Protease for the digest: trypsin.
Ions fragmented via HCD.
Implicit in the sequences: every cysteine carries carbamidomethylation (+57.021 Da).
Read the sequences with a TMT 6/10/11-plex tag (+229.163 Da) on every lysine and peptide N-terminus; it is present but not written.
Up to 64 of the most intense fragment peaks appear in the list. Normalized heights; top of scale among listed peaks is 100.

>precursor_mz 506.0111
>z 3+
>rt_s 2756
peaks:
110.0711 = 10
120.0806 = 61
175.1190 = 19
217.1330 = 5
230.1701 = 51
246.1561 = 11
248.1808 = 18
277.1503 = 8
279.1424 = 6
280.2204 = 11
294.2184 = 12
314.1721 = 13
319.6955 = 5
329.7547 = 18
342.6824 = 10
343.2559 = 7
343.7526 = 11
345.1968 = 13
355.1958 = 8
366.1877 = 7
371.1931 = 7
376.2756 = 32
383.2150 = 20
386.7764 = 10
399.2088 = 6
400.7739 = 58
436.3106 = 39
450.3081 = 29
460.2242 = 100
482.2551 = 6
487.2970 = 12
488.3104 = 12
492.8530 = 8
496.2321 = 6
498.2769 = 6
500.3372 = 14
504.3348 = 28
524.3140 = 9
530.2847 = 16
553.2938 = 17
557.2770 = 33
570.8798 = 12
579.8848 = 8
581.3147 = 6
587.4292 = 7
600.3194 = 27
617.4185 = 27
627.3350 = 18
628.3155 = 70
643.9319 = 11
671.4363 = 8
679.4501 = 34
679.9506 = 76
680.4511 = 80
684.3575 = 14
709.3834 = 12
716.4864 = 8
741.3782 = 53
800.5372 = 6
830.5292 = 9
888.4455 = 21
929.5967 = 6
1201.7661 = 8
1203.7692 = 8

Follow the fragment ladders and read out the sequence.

For precursor m/z 506.0111 and charge 3+: neutral mass 1515.011 Da.

y ions, from the C-terminus, starting at water plus a proton (19.018):
y1 376.2756: +357.2578 = K(+229.16)
y2 504.3348: +128.0592 = Q
y3 617.4185: +113.0837 = L/I
y4 716.4864: +99.0679 = V
y5 830.5292: +114.0428 = N
y6 929.5967: +99.0675 = V
Final y -> MH+: 586.42 = K(+229.16) with the terminal +229.16

In the b series, reading runs from the N-terminus and begins at a proton (1.007):
b1 587.4292: +586.4219 = K(+229.16) with the terminal +229.16
b3 800.5372: +213.1080 = a gap (could be G + R, or N + V, in either order)

The sequence assigned to this spectrum is KVNVLQK, and its computed mass is 1515.012 Da. The masses do not tell L from I, so that choice is not read from the ladders.

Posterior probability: 0.99
Ion assignments: 376.2756: y1 | 504.3348: y2 | 617.4185: y3 | 716.4864: y4 | 830.5292: y5 | 929.5967: y6 | 587.4292: b1 | 294.2184: b1++ | 343.7526: b2++ | 800.5372: b3 | 400.7739: b3++ | 450.3081: b4++ | 570.8798: b6++ | 500.3372: prec-NH3+++ | 230.1701: tag ion
Likely co-fragmented peptide: DDPAFGGPFHAR, 3+, precursor 505.92. Ions: 175.1190: y1 | 246.1561: y2 | 383.2150: y3 | 460.2242: b2 | 530.2847: y4 | 557.2770: b3 | 627.3350: y5 | 628.3155: b4 | 684.3575: y6 | 741.3782: y7 | 888.4455: y8